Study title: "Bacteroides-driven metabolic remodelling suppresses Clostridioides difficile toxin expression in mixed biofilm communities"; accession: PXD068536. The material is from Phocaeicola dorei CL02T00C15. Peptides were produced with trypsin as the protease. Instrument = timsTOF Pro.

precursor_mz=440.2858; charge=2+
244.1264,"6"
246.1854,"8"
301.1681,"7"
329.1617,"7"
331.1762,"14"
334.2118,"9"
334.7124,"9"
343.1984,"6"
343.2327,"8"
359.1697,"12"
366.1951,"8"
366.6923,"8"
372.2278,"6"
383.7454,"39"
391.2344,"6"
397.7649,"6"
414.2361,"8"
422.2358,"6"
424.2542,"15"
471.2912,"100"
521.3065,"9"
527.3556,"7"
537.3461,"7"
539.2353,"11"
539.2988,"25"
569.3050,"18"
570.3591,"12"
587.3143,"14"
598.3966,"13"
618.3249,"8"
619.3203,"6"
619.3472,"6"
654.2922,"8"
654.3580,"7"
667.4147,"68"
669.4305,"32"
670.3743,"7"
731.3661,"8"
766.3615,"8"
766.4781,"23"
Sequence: LPAALAPVK
Estimated confidence: very high, 99%
PTMs: none
Chemical formula: C42H74N10O10
Monoisotopic mass: 878.5589 Da
Precursor mass error: -2.1 ppm
Matched intensity: 27%
Cleavages seen: 6 of 8
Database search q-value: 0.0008
Residues the ladder does not order: L5-A6, V8-K9
Identified fragments: 246.1854 y2, 343.2327 y3, 527.3556 y5, 598.3966 y6, 669.4305 y7, 766.4781 y8, 383.7454 y8^2, 537.3461 b6, 424.2542 int PAALA, 521.3065 int PAALAP